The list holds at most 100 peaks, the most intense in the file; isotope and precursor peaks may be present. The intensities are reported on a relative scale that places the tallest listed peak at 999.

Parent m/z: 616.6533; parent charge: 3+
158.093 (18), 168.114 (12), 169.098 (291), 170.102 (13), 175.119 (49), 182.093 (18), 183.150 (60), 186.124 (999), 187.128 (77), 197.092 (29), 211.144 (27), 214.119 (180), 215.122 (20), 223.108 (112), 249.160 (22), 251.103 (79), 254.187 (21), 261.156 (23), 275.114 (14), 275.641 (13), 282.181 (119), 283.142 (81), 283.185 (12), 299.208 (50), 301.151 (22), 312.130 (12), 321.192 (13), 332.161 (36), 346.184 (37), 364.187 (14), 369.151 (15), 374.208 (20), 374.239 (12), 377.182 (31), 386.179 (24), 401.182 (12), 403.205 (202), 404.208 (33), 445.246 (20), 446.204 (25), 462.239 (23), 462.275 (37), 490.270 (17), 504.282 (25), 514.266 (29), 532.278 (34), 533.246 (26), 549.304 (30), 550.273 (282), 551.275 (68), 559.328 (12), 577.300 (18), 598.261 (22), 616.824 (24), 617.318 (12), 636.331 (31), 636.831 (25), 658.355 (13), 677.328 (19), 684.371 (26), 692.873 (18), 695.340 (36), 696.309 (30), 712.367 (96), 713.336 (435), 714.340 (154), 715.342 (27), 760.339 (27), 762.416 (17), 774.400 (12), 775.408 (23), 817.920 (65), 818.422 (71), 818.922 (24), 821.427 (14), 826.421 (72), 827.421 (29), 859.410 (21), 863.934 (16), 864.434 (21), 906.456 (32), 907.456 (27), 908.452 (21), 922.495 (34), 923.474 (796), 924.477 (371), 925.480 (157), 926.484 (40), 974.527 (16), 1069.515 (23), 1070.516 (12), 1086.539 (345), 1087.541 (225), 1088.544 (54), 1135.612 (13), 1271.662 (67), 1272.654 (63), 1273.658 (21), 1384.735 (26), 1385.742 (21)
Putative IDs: {"NVSYLK[+57.0215]YPIYFGGNR": "fairly high, 90%"}
Error: +0.8 ppm
Share of listed intensity explained: 80%
Bond coverage: 12 of 14
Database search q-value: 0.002
Taxon: Chlamydomonas reinhardtii
Measured neutral mass: 1846.938 Da
Order taken from the database: N1-V2, G13-N14
Fragment assignments: y1-17 (158.093), y1 (175.119), internal PI-28 (183.150), a2 (186.124), a2 isotope (187.128), b2-17 (197.092), internal PI (211.144), b2 (214.119), b2 isotope (215.122), internal SY-28 (223.108), internal SY (251.103), y5^2+ (275.641), b3-18 (283.142), internal LK[+57.0215] (299.208), b3 (301.151), y3 (346.184), internal SYL (364.187), internal YPI (374.208), y4-17 (386.179), y4 (403.205), y4 isotope (404.208), b4-18 (446.204), y8^2+ (462.239), internal YLK[+57.0215] (462.275), y5-17 (533.246), a5 (549.304), y5 (550.273), y5 isotope (551.275), internal LK[+57.0215]YP (559.328), b5 (577.300), y10^2+ (636.331), y10^2+ isotope (636.831), y11^2+ (692.873), y6-17 (696.309), y6 (713.336), y6 isotope (714.340), y6 2nd isotope (715.342), b6 (762.416), y12^2+ (774.400), y13^2+ (817.920), y13^2+ isotope (818.422), y13^2+ 2nd isotope (818.922), y7 (826.421), y7 isotope (827.421), y8-17 (906.456), y8-17 isotope (907.456), y8-17 2nd isotope (908.452), y8 (923.474), precursor^2+ (924.477), y9-17 (1069.515), y9-17 isotope (1070.516), y9 (1086.539), y9 isotope (1087.541), y9 2nd isotope (1088.544), b9 (1135.612), y10 (1271.662), y10 isotope (1272.654), y10 2nd isotope (1273.658), y11 (1384.735), y11 isotope (1385.742)

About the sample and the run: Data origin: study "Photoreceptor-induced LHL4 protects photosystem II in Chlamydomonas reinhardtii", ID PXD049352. Taxonomy: Chlamydomonas reinhardtii. The digest was prepared with trypsin. Recorded on Orbitrap Exploris 480.